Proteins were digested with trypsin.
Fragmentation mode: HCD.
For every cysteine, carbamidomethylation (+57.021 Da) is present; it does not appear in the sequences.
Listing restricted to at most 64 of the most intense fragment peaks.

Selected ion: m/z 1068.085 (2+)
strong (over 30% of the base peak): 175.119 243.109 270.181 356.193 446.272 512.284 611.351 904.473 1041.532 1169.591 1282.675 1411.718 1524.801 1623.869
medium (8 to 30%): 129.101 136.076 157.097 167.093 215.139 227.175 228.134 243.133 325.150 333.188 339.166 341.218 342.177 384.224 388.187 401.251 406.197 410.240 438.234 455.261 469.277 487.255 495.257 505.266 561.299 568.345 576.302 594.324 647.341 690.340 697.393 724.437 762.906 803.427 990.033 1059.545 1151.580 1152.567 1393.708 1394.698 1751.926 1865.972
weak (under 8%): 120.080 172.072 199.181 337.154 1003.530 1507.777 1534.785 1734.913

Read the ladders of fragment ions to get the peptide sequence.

Precursor neutral mass is 2134.155 Da (m/z 1068.085, charge state 2+).

From a start of water plus a proton (19.018), the y ions read from the C-terminal end:
y1 175.119: +156.101 = R
y3 333.188: +158.069 = possibly A + S, or G + T (order not shown)
y4 446.272: +113.084 = L/I
y5 561.299: +115.027 = D
y6 690.340: +129.041 = E
y7 803.427: +113.087 = L/I
y8 904.473: +101.046 = T
y9 1041.532: +137.059 = H
y10 1169.591: +128.059 = Q
y11 1282.675: +113.084 = L/I
y12 1411.718: +129.043 = E
y13 1524.801: +113.083 = L/I
y14 1623.869: +99.068 = V
y15 1751.926: +128.057 = Q
y16 1865.972: +114.046 = N
What is left from the last y ion to MH+: 269.19 = possibly L/I + R (order not shown)

b series, N-terminal end first, starting from the mass of a proton (1.007):
b 157.097: +156.090 = possibly R, or G + V (order not shown)
b 270.181: +113.084 = L/I
b 384.224: +114.043 = N
b 512.284: +128.060 = Q
b 611.351: +99.067 = V
b 724.437: +113.086 = L/I

The steps fix {156.090}LNQVLELQHTLEDL{158.069}R, where a mass stands for residues that they leave open. L is written for L/I.

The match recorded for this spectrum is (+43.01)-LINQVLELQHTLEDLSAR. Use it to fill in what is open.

The gap of 156.090 is (+43.01)-L, calculated 156.090.
The gap of 158.069 is SA, calculated 158.069.
The peptide's calculated mass is 2134.138 Da.

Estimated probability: 90%
Labelled peaks:
- 129.10: a1+
- 157.10: b1+
- 175.12: y1+
- 215.14: internal TL
- 228.13: internal IN
- 243.11: internal NQ
- 243.13: internal LE
- 270.18: b2+
- 333.19: y3+
- 341.22: internal QVL
- 342.18: internal NQV
- 356.19: internal INQ
- 384.22: b3+
- 446.27: y4+
- 455.26: internal INQV
- 495.26: b4-NH3+
- 512.28: b4+
- 561.30: y5+
- 594.32: b5-NH3+
- 611.35: b5+
- 690.34: y6+
- 724.44: b6+
- 762.91: y13++
- 803.43: y7+
- 904.47: y8+
- 990.03: y17++
- 1041.53: y9+
- 1151.58: y10-H2O+
- 1152.57: y10-NH3+
- 1169.59: y10+
- 1282.68: y11+
- 1393.71: y12-H2O+
- 1394.70: y12-NH3+
- 1411.72: y12+
- 1507.78: y13-NH3+
- 1524.80: y13+
- 1623.87: y14+
- 1734.91: y15-NH3+
- 1751.93: y15+
- 1865.97: y16+